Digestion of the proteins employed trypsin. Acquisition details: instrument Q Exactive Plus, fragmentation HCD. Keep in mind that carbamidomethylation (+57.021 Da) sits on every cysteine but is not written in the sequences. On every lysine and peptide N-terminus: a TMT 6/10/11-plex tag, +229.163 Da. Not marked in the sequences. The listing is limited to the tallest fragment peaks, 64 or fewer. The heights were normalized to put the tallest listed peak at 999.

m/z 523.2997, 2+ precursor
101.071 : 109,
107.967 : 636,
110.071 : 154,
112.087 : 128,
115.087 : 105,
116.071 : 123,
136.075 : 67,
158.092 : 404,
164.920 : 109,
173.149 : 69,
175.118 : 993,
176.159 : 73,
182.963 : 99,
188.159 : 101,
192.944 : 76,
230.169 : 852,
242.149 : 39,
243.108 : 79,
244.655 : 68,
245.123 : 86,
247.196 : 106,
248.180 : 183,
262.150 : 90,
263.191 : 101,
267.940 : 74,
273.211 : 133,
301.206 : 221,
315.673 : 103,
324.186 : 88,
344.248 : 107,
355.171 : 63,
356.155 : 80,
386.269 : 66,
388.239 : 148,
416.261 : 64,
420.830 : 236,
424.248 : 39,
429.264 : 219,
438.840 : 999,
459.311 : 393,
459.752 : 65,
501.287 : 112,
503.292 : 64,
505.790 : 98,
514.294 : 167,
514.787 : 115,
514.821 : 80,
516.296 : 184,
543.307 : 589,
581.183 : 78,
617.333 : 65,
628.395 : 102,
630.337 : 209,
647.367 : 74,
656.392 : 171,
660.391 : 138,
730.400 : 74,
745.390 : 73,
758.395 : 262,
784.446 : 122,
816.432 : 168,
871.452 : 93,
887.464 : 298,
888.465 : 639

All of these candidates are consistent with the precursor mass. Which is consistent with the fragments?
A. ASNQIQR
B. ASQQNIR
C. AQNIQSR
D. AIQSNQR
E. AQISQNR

The peptide is AQNIQSR (C).

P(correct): 98%
Peak identities: 101.07 [Q immonium], 112.09 [R-NH3 immonium], 158.09 [y1-NH3], 175.12 [y1], 230.17 [cleaved tag], 245.12 [y2-NH3], 262.15 [y2], 273.21 [a1], 301.21 [b1], 429.26 [b2], 503.29 [y4], 514.29 [precursor-H2O++], 514.79 [precursor-NH3++], 543.31 [b3], 617.33 [y5], 628.40 [a4], 656.39 [b4], 745.39 [y6], 784.45 [b5]